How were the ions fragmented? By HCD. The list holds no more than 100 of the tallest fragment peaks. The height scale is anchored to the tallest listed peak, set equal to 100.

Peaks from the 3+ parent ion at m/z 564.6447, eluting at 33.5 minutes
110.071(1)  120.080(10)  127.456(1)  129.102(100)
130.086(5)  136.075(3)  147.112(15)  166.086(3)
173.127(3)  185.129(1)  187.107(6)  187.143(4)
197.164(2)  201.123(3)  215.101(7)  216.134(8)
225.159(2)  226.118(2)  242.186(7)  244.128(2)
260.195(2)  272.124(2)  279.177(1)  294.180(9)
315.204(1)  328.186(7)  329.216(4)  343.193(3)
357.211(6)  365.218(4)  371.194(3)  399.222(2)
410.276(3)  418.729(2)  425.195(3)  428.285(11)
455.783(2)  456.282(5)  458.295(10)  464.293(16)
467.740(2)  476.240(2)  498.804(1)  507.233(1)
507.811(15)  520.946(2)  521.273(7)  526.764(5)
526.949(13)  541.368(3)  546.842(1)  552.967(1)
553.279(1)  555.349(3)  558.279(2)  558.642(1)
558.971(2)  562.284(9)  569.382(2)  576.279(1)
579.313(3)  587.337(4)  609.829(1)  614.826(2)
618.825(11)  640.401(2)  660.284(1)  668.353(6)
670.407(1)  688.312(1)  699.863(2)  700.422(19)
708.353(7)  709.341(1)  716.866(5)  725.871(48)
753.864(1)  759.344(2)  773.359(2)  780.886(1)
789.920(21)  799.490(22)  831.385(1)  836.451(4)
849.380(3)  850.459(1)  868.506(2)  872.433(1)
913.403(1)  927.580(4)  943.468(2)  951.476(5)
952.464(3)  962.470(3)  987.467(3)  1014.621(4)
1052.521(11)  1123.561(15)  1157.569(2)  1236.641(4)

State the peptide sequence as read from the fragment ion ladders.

The neutral mass of the precursor (m/z 564.6447, 3+) is 1690.912 Da.

y-ion series, C-terminus onward, starting at 19.018 (water plus a proton):
y1 147.112: +128.094 = K
y2 294.180: +147.068 = F
y3 365.218: +71.038 = A
y5 579.313: +214.095 = a gap that may be D + V (this step gives no order)
y6 708.353: +129.040 = E
y7 836.451: +128.098 = K
y8 951.476: +115.025 = D
y9 1052.521: +101.045 = T
y10 1123.561: +71.040 = A
y11 1236.641: +113.080 = L/I
Interval from the last y ion to the full peptide (MH+): 455.28 = an unread stretch

In the b series, reading runs from the N-terminus and begins at a proton (1.007):
b2 242.186: +241.179 = a gap that may be K + L/I (this step gives no order)
b3 357.211: +115.025 = D
b4 456.282: +99.071 = V
b6 640.401: +184.119 = a gap that may be A + L/I (this step gives no order)

The steps fix [241.179]DVLATDKE[214.095]AFK, where a mass stands for residues that they leave open. I and L are not distinguished.

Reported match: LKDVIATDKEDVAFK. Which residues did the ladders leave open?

241.179 Da is LK, whose residues add up to 241.179.
214.095 Da is DV, whose residues add up to 214.095.
Calculated mass 1690.914 Da; observed 1690.912 Da.

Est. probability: 0.99
Peaks accounted for: imm. F = 120.080, y1-H2O = 129.102, y1-NH3 = 130.086, y1 = 147.112, int IA = 185.129, int DV-CO = 187.107, int DV = 215.101, int KD-CO = 216.134, b2-NH3 = 225.159, b2 = 242.186, int KD = 244.128, y2 = 294.180, int DVI = 328.186, a3 = 329.216, b3 = 357.211, y3 = 365.218, int DVIA = 399.222, y7 2+ = 418.729, a4 = 428.285, b4 = 456.282, y8 2+ = 476.240, y9 2+ = 526.764, y14 3+ = 526.949, y10-H2O 2+ = 553.279, p-H2O 3+ = 558.642, p-NH3 3+ = 558.971, y10 2+ = 562.284, y5 = 579.313, b11 2+ = 614.826, y11 2+ = 618.825, b6 = 640.401, y12 2+ = 668.353, y6 = 708.353, y13-H2O 2+ = 716.866, y13 2+ = 725.871, y14 2+ = 789.920, y7 = 836.451, y8 = 951.476, y9 = 1052.521, y10 = 1123.561, y11 = 1236.641